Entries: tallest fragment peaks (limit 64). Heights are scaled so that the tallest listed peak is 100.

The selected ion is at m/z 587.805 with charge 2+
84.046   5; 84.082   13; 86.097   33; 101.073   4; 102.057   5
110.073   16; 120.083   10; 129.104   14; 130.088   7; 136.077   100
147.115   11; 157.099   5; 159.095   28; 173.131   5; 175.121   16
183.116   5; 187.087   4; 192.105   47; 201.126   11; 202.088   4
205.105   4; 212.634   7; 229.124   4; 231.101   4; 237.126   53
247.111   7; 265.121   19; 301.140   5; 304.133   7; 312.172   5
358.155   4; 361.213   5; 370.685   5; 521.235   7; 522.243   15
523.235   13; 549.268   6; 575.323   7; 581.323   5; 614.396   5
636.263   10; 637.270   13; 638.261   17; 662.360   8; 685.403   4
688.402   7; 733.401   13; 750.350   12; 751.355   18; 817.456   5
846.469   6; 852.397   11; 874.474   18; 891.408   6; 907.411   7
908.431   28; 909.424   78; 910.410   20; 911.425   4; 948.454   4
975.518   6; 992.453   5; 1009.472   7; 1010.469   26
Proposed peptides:
1. GGWGELQNSVK (0.90)
Species: Homo sapiens
Peptide ends: one end was not made by the enzyme
Identified fragments:
84.046   5 Imm-E-H2O; 84.082   13 Imm-K-NH3; 86.097   33 Imm-L/I; 101.073   4 Imm-Q; 102.057   5 Imm-E
110.073   16 n/a; 120.083   10 n/a; 129.104   14 y1-H2O+; 130.088   7 y1-NH3+; 136.077   100 n/a
147.115   11 y1+; 157.099   5 n/a; 159.095   28 Imm-W; 173.131   5 n/a; 175.121   16 n/a
183.116   5 n/a; 187.087   4 n/a; 192.105   47 n/a; 201.126   11 n/a; 202.088   4 n/a
205.105   4 n/a; 212.634   7 n/a; 229.124   4 n/a; 231.101   4 n/a; 237.126   53 n/a
247.111   7 n/a; 265.121   19 n/a; 301.140   5 n/a; 304.133   7 n/a; 312.172   5 n/a
358.155   4 b4+; 361.213   5 n/a; 370.685   5 n/a; 521.235   7 n/a; 522.243   15 n/a
523.235   13 n/a; 549.268   6 n/a; 575.323   7 y5+; 581.323   5 n/a; 614.396   5 n/a
636.263   10 n/a; 637.270   13 n/a; 638.261   17 n/a; 662.360   8 n/a; 685.403   4 n/a
688.402   7 y6+; 733.401   13 n/a; 750.350   12 n/a; 751.355   18 n/a; 817.456   5 y7+
846.469   6 n/a; 852.397   11 n/a; 874.474   18 y8+; 891.408   6 n/a; 907.411   7 n/a
908.431   28 n/a; 909.424   78 n/a; 910.410   20 n/a; 911.425   4 b9-H2O+; 948.454   4 n/a
975.518   6 n/a; 992.453   5 n/a; 1009.472   7 n/a; 1010.469   26 n/a

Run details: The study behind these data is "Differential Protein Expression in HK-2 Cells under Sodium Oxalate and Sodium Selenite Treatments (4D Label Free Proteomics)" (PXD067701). The sample was obtained from Homo sapiens. Experimental condition: strain: HK-2; material: cells; treatment: sodium oxalate. Digestion of the proteins employed trypsin. Acquired on Q Exactive with HCD.